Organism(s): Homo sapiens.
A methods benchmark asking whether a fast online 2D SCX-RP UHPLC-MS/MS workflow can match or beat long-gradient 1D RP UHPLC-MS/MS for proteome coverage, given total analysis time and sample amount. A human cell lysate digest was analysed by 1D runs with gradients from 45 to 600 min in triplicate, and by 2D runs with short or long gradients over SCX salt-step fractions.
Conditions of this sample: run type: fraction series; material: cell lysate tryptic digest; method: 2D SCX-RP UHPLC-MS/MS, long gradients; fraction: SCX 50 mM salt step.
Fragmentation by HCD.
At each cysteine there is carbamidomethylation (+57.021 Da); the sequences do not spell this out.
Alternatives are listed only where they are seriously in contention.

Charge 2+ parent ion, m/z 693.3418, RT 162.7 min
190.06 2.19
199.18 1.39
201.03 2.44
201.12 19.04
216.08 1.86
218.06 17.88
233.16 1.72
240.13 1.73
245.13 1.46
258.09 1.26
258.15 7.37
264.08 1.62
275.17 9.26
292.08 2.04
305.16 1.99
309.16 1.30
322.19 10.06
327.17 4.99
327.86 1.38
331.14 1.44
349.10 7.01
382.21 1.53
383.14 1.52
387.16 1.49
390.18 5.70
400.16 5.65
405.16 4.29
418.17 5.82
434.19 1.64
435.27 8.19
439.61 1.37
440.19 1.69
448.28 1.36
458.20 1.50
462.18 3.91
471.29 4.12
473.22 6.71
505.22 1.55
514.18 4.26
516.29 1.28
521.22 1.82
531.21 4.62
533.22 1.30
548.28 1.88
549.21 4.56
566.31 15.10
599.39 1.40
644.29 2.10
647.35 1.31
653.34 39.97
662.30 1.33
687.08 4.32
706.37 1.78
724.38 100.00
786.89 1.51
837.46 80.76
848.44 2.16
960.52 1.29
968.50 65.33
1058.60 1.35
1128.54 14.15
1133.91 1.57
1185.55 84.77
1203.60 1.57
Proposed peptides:
1. SLGCMLASMIFR, 99%
Elemental formula: C59H100N16O16S3 | Monoisotopic mass: 1384.6665 Da | Precursor mass error: +1.8 ppm | Explained intensity: 87% | Neutral mass: 1384.669 Da | Residues whose order the peaks leave open: S1-L2, F11-R12
Ions assigned:
190.06 2.19 int. GC-28
199.18 1.39 ?
201.03 2.44 ?
201.12 19.04 b2
216.08 1.86 ?
218.06 17.88 int. GC
233.16 1.72 ?
240.13 1.73 b3-18
245.13 1.46 int. ML
258.09 1.26 ?
258.15 7.37 b3
264.08 1.62 int. CM-28
275.17 9.26 ?
292.08 2.04 int. CM
305.16 1.99 y2-17
309.16 1.30 ?
322.19 10.06 y2
327.17 4.99 ?
327.86 1.38 ?
331.14 1.44 int. LGC
349.10 7.01 int. GCM
382.21 1.53 ?
383.14 1.52 ?
387.16 1.49 ?
390.18 5.70 a4
400.16 5.65 b4-18
405.16 4.29 int. CML
418.17 5.82 b4
434.19 1.64 ?
435.27 8.19 y3
439.61 1.37 ?
440.19 1.69 ?
448.28 1.36 ?
458.20 1.50 ?
462.18 3.91 int. LGCM
471.29 4.12 ?
473.22 6.71 ?
505.22 1.55 ?
514.18 4.26 ?
516.29 1.28 ?
521.22 1.82 a5
531.21 4.62 b5-18
533.22 1.30 ?
548.28 1.88 ?
549.21 4.56 b5
566.31 15.10 y4
599.39 1.40 ?
644.29 2.10 b6-18
647.35 1.31 ?
653.34 39.97 y5
662.30 1.33 b6
687.08 4.32 ?
706.37 1.78 y6-18
724.38 100.00 y6
786.89 1.51 ?
837.46 80.76 y7
848.44 2.16 ?
960.52 1.29 ?
968.50 65.33 y8
1058.60 1.35 ?
1128.54 14.15 y9
1133.91 1.57 ?
1185.55 84.77 y10
1203.60 1.57 ?